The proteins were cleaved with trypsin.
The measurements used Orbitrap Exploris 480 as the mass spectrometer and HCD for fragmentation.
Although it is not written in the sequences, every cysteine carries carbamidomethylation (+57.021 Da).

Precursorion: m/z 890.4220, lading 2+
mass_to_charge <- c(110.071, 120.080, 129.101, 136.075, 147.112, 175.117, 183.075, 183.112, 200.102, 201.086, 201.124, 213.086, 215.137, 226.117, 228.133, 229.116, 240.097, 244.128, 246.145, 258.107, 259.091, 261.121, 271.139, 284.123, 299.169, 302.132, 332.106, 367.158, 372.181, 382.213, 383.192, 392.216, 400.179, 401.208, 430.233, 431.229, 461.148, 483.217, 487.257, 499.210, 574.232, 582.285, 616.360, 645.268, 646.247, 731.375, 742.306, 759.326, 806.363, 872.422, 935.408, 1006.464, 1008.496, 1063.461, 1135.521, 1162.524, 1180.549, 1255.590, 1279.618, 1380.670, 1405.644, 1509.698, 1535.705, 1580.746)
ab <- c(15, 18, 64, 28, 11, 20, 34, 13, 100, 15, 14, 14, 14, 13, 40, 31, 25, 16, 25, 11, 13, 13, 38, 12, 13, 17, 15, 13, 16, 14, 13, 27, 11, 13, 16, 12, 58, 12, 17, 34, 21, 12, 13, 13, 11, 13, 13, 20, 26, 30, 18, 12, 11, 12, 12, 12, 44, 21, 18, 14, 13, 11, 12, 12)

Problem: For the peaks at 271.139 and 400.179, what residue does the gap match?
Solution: The peaks are 129.040 apart, matching glutamate (E) with residue mass 129.043.

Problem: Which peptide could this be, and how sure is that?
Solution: AQAETVGDNYDKIEQV, probability 99%

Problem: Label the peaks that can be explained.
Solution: 200.102 is b2; 1180.549 is y10; 228.133 is y2-18; 271.139 is b3; 183.075 is b2-17; 229.116 is y2-17; 136.075 is imm. Y; 246.145 is y2; 1279.618 is y11; 302.132 is internal-AET; 1380.670 is y12; 1405.644 is b13; 616.360 is y5; 284.123 is internal-AET-18; 483.217 is b5-18; 582.285 is b6-18; 1580.746 is y14; 1162.524 is y10-18; 400.179 is b4; 1008.496 is y8; 1509.698 is y13

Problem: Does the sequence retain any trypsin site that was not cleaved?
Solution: No cut occurred after K12, so the count is 1.

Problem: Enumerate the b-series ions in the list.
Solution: b2, b3, b4 and b13.